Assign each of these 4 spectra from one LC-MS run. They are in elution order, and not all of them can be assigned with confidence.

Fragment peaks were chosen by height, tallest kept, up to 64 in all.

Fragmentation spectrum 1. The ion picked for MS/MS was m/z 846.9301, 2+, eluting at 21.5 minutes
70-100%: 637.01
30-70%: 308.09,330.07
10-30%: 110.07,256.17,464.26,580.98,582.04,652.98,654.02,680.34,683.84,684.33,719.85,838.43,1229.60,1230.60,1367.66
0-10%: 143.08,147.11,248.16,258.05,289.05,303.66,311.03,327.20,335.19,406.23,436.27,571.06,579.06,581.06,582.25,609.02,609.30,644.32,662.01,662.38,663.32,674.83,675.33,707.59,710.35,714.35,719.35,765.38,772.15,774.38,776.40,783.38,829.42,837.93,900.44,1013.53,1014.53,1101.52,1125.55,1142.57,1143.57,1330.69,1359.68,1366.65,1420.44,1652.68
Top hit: unknown

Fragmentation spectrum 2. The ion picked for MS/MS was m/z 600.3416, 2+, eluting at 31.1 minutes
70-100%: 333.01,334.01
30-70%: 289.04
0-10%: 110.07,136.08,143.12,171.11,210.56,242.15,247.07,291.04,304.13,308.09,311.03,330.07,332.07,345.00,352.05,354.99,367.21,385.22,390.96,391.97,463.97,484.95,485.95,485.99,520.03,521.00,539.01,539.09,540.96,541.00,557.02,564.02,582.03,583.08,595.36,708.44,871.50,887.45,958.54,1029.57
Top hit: AVASEIFKGKK with a sodium ion in place of a proton (+21.982 Da); the site is not settled
Confidence: 0.30
Peak identities:
871.50,y(7)
958.54,y(8)
1029.57,y(9)
171.11,b(2)
242.15,b(3)
143.12,a(2)

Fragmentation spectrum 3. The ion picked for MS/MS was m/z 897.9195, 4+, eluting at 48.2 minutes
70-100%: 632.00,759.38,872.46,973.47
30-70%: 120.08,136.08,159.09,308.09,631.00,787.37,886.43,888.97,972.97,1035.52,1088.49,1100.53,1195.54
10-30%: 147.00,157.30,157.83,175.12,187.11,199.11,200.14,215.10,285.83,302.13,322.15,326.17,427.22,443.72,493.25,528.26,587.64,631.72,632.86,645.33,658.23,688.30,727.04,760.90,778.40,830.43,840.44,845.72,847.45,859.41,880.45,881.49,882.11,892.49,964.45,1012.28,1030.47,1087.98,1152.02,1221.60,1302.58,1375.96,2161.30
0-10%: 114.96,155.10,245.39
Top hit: TPEVTC(cam)VVVDVSQDDPEVQFTWYINNEQVR with a sodium ion in place of a proton (+21.982 Da) (unlocalised)
Confidence: 0.90
Peak identities:
175.12,y(1)
645.33,y(5)
759.38,y(6)
872.46,y(7)
1035.52,y(8)
1221.60,y(9)
972.97,y(15)++
1030.47,y(16)++
1087.98,y(17)++
1152.02,y(18)++
1195.54,y(19)++
1302.58,y(21)++
199.11,b(2)
427.22,b(4)
528.26,b(5)
688.30,b(6)
787.37,b(7)
886.43,b(8)
1100.53,b(10)
964.45,y(15)-NH3++
187.11,int VS
215.10,int VD
302.13,int DVS
326.17,int PEV
120.08,imm. F
136.08,imm. Y
159.09,imm. W
973.47,y(15)++ M+1

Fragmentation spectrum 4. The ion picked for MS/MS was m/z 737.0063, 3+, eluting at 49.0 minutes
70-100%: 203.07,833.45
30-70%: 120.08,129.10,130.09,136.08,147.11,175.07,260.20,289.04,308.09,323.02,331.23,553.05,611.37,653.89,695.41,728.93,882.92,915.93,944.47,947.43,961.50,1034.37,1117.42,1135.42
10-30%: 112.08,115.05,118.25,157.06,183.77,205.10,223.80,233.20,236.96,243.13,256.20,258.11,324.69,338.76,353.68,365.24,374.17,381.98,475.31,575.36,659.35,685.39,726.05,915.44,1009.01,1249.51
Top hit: SDLEM(ox)QYETLQEELMALK + a sodium ion in place of a proton (+21.982 Da) (site open)
Confidence: 0.90
Organism: Homo sapiens
Peak identities:
147.11,y(1)
260.20,y(2)
331.23,y(3)
575.36,y(5)
833.45,y(7)
961.50,y(8)
882.92,y(14)++
947.43,y(15)++
203.07,b(2)
1034.37,b(8)
1135.42,b(9)
129.10,y(1)-H2O
130.09,y(1)-NH3
944.47,y(8)-NH3
915.44,y(15)-CH4SO++
1117.42,b(9)-H2O
175.07,a(2)
243.13,int LE
258.11,int QE
374.17,int ELM
136.08,imm. Y
915.93,y(15)-CH4SO++ M+1

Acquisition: The analysed material came from Mus musculus. Digestion enzyme: trypsin. Fragment spectra were generated by HCD and measured on Q Exactive.